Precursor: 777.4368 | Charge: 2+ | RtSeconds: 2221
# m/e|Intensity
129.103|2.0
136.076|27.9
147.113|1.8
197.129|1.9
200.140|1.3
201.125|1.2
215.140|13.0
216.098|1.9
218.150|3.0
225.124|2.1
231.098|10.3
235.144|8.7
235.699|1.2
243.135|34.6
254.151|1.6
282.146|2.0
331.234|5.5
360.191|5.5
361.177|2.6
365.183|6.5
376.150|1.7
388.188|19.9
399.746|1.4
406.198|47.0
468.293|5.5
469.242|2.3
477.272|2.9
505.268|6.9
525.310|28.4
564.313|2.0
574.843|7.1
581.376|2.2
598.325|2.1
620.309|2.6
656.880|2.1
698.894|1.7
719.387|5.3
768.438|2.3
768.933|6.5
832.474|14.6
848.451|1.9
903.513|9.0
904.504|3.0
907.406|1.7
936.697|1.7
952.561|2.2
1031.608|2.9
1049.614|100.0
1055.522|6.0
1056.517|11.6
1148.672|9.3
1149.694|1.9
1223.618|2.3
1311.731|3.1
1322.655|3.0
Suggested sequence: ELYVPENKLHLAK
ID confidence: near certain, 99%
Formula: C72H116N18O20
Bonds covered: 9 of 12
From protein: Bifunctional 3'-phosphoadenosine 5'-phosphosulfate synthase 1 (PAPSS1, O43252)
Position in protein: 236-248
Protein's organism: Homo sapiens
Precursor neutral mass: 1552.859 Da
Marked peaks:
y9: 1049.614
b3: 406.198
b2: 243.135
y9(2+): 525.310
imm Y: 136.076
b3-H2O: 388.188
a2: 215.140
y10: 1148.672
y10(2+): 574.843
b4: 505.268
precursor-NH3(2+): 768.933
y4: 468.293
y3: 331.234
int YVP: 360.191
int PENKLH: 719.387
y11: 1311.731
y2: 218.150
y9-H2O: 1031.608
a4: 477.272
precursor-H2O(2+): 768.438
int PENK: 469.242
y8: 952.561
y5: 581.376
b2-H2O: 225.124
y1-H2O: 129.103
int VP: 197.129
y1: 147.113
y2-H2O: 200.140
y2-NH3: 201.125

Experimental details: The origin of the sample is Homo sapiens. Digestion protease: trypsin. Peptides were fragmented with HCD.